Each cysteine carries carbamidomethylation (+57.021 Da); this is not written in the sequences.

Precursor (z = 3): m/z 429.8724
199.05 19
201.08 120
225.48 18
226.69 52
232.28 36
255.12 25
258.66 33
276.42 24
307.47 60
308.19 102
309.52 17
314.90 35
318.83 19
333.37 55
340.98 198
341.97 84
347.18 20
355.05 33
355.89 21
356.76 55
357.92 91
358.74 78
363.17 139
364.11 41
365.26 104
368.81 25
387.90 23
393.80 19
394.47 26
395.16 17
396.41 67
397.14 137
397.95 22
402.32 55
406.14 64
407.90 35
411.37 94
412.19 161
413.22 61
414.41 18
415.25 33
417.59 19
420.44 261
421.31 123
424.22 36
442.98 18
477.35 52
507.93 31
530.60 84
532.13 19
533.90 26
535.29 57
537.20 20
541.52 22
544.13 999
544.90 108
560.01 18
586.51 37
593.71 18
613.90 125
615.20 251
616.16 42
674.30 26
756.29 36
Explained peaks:
232.28  y2+
544.13  y9++
201.08  b2+
411.37  b4+
Proposed sequence: AEPIHEYESGR (likely, 75%)
Precursor neutral mass: 1286.595 Da

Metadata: The material is from Trichococcus patagoniensis. The sample: strain: DSM 18806T; material: cells; treatment: growth at 0 °C; extract: French press lysate, in-gel tryptic digest; fraction: gel slice b. The peptides result from digestion with trypsin. The fragmentation method was CID, and the measurements were made on LTQ Orbitrap. Fragments were measured at unit resolution, so match them within 0.5 m/z.